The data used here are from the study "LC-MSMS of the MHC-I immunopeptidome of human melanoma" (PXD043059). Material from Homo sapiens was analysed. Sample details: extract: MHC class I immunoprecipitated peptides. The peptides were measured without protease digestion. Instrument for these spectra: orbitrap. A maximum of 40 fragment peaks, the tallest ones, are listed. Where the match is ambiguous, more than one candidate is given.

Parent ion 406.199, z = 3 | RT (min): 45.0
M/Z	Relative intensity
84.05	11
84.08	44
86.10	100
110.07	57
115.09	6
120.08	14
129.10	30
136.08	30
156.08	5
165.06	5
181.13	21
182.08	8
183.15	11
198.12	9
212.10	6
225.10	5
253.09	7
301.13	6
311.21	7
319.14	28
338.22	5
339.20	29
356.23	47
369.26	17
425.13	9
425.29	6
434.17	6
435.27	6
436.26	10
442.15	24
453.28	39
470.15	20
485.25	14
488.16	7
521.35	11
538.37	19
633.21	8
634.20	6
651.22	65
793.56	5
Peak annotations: y1 +Y = 182.08; y2 +H = 319.14; y3 +D = 434.17; y5 +CN = 651.22; b3 +KIN = 356.23; b4 +P = 453.28; y2-H2O = 301.13; y5-H2O = 633.21; y5-NH3 = 634.20; b3-H2O = 338.22; b3-NH3 = 339.20; b4-H2O = 435.27; b4-NH3 = 436.26; a4 = 425.29; int. NP = 212.10; int. DH-CO = 225.10; int. DH = 253.09; int. CNDH = 470.15; immonium K-NH3 = 84.08; immonium L/I = 86.10; immonium H = 110.07; immonium Y = 136.08
Peptide call: KINPICNDHY
Probability: 99%
Modified residues: none; Backbone bonds with an ion: 6 of 9; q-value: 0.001